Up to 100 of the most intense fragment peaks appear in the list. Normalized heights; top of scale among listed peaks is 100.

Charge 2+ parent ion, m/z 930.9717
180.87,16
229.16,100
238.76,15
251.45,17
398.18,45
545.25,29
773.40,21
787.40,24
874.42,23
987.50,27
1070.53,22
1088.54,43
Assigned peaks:
- 229.16: y2 +PL
- 773.40: y6
- 874.42: b8
- 987.50: b9 +I
- 1088.54: b10 +T
- 1070.53: b10-H2O
- 398.18: internal PWN
- 545.25: internal PWNF
Rank 1: SPVGPC[+57.0215]YLITPWNFPL (90%)
Chemical formula: C90H129N19O22S | Theoretical neutral mass: 1859.9280 Da | Error: +0.4 ppm | Share of listed intensity explained: 81% | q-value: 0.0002 | Protein match: Succinate-semialdehyde dehydrogenase [NADP(+)] GabD (gabD2, A0A0D8FTL2) | Species: Ferrimicrobium acidiphilum | Precursor neutral mass: 1859.929 Da | Termini: one end was not made by the enzyme | Stretches of unproven order: S1-L8, P11-F14, P15-L16

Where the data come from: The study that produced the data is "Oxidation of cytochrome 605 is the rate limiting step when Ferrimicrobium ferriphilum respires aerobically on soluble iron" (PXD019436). Species: Ferrimicrobium acidiphilum DSM 19497. The sample: strain: DSM 19497; material: cells. The protease used was trypsin. Which instrument and fragmentation? Orbitrap Fusion and HCD.